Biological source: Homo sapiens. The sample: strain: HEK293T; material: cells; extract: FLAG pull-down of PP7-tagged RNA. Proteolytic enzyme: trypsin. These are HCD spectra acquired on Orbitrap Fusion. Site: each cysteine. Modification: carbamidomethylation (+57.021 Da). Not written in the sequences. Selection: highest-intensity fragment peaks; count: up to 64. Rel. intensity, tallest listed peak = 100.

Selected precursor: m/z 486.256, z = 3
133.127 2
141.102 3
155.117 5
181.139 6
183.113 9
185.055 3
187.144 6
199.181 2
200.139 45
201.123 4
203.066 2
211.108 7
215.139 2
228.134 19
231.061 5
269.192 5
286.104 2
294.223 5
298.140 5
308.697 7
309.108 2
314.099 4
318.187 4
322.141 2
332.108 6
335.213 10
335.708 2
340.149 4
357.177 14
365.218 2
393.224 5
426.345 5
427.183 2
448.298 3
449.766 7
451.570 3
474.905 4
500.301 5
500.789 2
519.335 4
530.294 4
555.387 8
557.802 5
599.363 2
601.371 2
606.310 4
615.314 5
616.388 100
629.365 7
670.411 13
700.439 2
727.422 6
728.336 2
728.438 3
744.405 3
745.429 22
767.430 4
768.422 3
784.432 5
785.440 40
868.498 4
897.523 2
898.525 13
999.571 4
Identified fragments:
181.139: y1 +R[Label:13C(6)]
294.223: y2 +L
426.345: y3 +K[Label:2H(4)]
555.387: y4 +E
670.411: y5 +D
335.708: y5 2+
785.440: y6 +D
393.224: y6 2+
898.525: y7 +I
449.766: y7 2+
999.571: y8 +T
557.802: y9 2+ +D
615.314: y10 2+ +D
228.134: b2 +NL
269.192: y4-H2O 2+
767.430: y6-H2O
606.310: y10-H2O 2+
211.108: b2-NH3
200.139: a2
187.144: int TI-CO
203.066: int DD-CO
215.139: int TI
231.061: int DD
314.099: int DDT-H2O
332.108: int DDT
Top hit: NLDDTIDDEK[Label:2H(4)]LR[Label:13C(6)]
ID confidence: 0.99
Mods: a SILAC label on K10 and a heavy SILAC label on R12 | Molecular formula: C53[13C]6H95[2H]4N17O25 | Theoretical neutral mass: 1455.7450 Da | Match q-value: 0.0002 | Measured neutral mass: 1455.746 Da | Residues whose order the peaks leave open: N1-L2